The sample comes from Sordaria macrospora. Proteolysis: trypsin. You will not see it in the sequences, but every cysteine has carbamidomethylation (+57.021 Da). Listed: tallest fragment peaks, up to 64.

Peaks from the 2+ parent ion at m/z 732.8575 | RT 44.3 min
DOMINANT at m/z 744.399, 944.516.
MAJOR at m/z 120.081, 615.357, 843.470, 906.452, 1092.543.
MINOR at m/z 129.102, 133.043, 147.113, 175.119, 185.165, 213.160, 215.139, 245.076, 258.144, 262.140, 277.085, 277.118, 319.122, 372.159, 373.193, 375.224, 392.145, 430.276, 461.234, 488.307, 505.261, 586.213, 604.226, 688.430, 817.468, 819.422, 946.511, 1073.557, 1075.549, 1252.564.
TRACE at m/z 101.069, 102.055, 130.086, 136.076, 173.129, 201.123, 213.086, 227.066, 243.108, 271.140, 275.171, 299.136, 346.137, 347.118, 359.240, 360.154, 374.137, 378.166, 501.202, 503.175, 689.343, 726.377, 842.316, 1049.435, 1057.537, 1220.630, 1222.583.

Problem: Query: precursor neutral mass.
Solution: The neutral mass is 1463.700 Da, from (m/z − 1.00728) × 2.

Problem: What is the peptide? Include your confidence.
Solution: EDFETVEGQAALR (0.90)

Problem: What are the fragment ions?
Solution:
m/z 175.119: y1
m/z 359.240: y3
m/z 430.276: y4
m/z 615.357: y6
m/z 744.399: y7
m/z 843.470: y8
m/z 944.516: y9
m/z 1073.557: y10
m/z 1220.630: y11
m/z 245.076: b2
m/z 392.145: b3
m/z 227.066: b2-H2O
m/z 374.137: b3-H2O
m/z 503.175: b4-H2O
m/z 604.226: b5-H2O
m/z 102.055: a1
m/z 173.129: TV-CO internal
m/z 201.123: TV internal
m/z 271.140: QAA internal
m/z 277.118: FE internal
m/z 360.154: FET-H2O internal
m/z 378.166: FET internal
m/z 101.069: imm(Q)
m/z 120.081: imm(F)
Another precursor seems to contribute: EIM(ox)EEETVILDK/2 at m/z 732.86, with y1 147.113, y2 262.140, y3 375.224, y4 488.307, y7 817.468, y8 946.511, y9 1075.549, y10 1222.583